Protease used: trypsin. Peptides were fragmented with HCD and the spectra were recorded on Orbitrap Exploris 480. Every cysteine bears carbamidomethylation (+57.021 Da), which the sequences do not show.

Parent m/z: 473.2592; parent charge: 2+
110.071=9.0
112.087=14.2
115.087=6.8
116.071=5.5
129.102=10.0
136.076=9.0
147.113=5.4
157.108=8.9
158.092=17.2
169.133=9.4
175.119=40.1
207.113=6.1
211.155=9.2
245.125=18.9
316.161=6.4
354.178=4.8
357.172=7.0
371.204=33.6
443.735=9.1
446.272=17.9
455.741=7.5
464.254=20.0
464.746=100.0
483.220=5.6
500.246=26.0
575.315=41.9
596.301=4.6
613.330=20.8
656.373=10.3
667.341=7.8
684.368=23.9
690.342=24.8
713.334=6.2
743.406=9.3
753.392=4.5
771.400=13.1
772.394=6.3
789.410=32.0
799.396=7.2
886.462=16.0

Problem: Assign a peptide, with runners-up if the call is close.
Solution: RVDELASR
Conf.: 99%
Alternatives: -

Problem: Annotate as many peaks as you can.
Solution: 464.746 = parent-NH3++, 575.315 = y5+, 175.119 = y1+, 371.204 = b3+, 789.410 = y7+, 500.246 = b4+, 690.342 = y6+, 684.368 = b6+, 613.330 = b5+, 464.254 = parent-H2O++, 245.125 = y2-NH3+, 446.272 = y4+, 158.092 = y1-NH3+, 112.087 = R-NH3 immonium, 771.400 = b7+, 656.373 = a6+, 743.406 = a7+, 157.108 = y1-H2O+, 667.341 = b6-NH3+, 316.161 = y3-NH3+, 483.220 = b4-NH3+, 354.178 = b3-NH3+, 596.301 = b5-NH3+, 753.392 = b7-H2O+

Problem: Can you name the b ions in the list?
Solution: b3, b4, b5, b6 and b7.